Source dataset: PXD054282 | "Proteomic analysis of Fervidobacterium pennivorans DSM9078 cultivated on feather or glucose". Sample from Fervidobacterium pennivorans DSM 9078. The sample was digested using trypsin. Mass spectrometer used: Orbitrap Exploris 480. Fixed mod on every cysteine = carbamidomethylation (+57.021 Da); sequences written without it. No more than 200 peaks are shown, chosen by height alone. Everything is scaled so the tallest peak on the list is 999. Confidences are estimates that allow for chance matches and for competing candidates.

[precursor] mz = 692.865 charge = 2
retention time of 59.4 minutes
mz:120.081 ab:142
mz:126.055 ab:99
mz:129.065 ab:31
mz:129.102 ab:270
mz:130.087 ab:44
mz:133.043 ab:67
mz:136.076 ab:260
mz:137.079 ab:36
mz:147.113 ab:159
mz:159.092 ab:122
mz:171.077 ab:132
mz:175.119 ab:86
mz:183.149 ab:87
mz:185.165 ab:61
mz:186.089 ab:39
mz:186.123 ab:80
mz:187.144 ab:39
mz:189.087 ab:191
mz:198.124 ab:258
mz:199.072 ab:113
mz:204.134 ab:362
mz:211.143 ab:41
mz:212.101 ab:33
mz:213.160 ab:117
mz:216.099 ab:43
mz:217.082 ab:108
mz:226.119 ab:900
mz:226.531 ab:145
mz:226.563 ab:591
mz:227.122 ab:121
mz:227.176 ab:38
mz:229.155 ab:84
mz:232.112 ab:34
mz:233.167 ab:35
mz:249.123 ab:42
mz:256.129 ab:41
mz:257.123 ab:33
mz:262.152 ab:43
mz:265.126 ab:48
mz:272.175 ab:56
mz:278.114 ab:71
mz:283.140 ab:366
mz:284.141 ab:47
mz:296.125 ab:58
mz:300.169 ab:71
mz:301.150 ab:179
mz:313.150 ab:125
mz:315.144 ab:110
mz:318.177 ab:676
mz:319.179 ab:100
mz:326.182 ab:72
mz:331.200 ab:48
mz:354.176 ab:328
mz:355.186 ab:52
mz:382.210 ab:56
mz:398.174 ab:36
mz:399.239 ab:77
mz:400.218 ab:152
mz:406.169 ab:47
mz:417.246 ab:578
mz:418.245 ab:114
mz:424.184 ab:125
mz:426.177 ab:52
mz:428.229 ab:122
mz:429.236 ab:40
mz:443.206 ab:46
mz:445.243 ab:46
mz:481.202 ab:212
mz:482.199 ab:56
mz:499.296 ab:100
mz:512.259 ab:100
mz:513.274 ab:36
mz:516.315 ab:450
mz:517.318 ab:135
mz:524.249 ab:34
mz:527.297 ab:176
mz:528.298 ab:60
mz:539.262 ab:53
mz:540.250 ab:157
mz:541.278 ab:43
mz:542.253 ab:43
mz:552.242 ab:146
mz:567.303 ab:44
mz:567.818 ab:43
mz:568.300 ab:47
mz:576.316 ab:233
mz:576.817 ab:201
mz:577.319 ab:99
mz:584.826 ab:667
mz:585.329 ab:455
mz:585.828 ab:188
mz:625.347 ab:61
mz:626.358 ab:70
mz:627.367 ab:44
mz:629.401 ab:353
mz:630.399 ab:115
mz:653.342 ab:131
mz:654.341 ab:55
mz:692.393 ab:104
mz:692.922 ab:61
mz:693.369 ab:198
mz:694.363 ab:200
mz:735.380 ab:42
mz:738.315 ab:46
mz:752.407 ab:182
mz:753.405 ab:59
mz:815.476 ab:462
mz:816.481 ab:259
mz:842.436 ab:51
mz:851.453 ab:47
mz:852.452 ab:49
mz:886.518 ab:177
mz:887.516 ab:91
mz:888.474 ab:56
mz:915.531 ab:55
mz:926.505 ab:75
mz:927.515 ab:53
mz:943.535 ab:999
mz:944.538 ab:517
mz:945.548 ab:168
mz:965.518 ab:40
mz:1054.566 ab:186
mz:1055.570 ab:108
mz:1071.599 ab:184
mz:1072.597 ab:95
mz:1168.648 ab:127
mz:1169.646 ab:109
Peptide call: ESPQGAWIVVNGK
Confidence: 99%
Runners-up: none found
Mods: none; Calculated monoisotopic mass: 1383.7147 Da; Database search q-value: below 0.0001; Protein match: 8-amino-7-ketopelargonate synthase (Ferpe_1636, H9UDV1); Protein positions: 27-39; Observed mass: 1383.715 Da; Stretches of unproven order: E1-S2
Interpreted peaks: 129.07 is int GA; 129.10 is y1-H2O; 130.09 is y1-NH3; 147.11 is y1; 159.09 is imm W; 185.17 is int IV-CO; 186.09 is int QG; 186.12 is y2-H2O; 189.09 is a2; 198.12 is int PQ-CO; 199.07 is b2-H2O; 204.13 is y2; 213.16 is int IV; 217.08 is b2; 226.12 is int PQ; 227.12 is int PQ+i; 257.12 is int QGA; 283.14 is int PQG; 284.14 is int PQG+i; 296.13 is b3-H2O; 300.17 is y3-H2O; 301.15 is y3-NH3; 313.15 is int SPQ; 315.14 is int GAW; 318.18 is y3; 319.18 is y3+i; 354.18 is int PQGA; 399.24 is int WIV; 400.22 is y4-NH3; 417.25 is y4; 418.25 is y4+i; 424.18 is b4-H2O; 428.23 is int GAWI; 429.24 is int GAWI+i; 443.21 is int QGAW; 481.20 is b5-H2O; 516.32 is y5; 517.32 is y5+i; 552.24 is b6-H2O; 576.32 is y11-NH3²⁺; 576.82 is y11-NH3²⁺+i; 577.32 is y11-NH3²⁺+2i; 584.83 is y11²⁺; 585.33 is y11²⁺+i; 585.83 is y11²⁺+2i; 629.40 is y6; 630.40 is y6+i; 653.34 is int PQGAWI; 654.34 is int PQGAWI+i; 738.32 is b7-H2O; 815.48 is y7; 816.48 is y7+i; 886.52 is y8; 887.52 is y8+i; 926.51 is y9-NH3; 927.52 is y9-NH3+i; 943.54 is y9; 944.54 is y9+i; 945.55 is y9+2i; 1054.57 is y10-NH3; 1055.57 is y10-NH3+i; 1071.60 is y10; 1072.60 is y10+i; 1168.65 is y11; 1169.65 is y11+i